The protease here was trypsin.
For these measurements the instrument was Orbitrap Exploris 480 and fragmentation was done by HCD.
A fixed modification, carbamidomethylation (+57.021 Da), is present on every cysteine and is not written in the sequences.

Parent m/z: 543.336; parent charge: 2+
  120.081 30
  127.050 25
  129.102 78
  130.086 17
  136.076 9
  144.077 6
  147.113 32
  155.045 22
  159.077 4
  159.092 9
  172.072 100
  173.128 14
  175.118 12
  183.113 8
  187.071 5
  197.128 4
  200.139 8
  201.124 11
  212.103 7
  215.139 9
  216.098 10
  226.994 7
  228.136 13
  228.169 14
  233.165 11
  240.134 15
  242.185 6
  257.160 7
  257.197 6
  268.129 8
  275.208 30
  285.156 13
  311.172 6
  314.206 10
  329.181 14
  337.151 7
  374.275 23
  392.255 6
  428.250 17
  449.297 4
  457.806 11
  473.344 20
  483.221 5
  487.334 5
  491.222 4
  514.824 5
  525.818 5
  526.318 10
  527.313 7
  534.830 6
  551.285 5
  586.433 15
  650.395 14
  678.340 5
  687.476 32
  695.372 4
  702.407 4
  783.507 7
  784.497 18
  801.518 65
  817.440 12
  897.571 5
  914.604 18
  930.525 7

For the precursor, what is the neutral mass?
In daltons, 1084.657, from (m/z − 1.00728) × 2.

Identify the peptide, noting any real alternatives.
GNLNTLVVKK
Match confidence: 99%

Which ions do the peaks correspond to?
mz,ion
129.102,y1-H2O
130.086,y1-NH3
144.077,a2
147.113,y1
155.045,b2-NH3
172.072,b2
197.128,internal TL-H2O
200.139,internal NL-CO
215.139,internal TL
216.098,internal NT
228.136,internal NL
228.169,internal VK
257.160,a3
257.197,y2-H2O
268.129,b3-NH3
275.208,y2
285.156,b3
311.172,internal LNT-H2O
314.206,internal TLV
329.181,internal LNT
374.275,y3
392.255,y7-H2O++
428.250,internal NTLV
449.297,y8-NH3++
457.806,y8++
473.344,y4
483.221,b5-NH3
514.824,y9++
534.830,precursor-NH3++
586.433,y5
687.476,y6
695.372,b7-NH3
783.507,y7-H2O
784.497,y7-NH3
801.518,y7
897.571,y8-NH3
914.604,y8

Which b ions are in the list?
b2 and b3.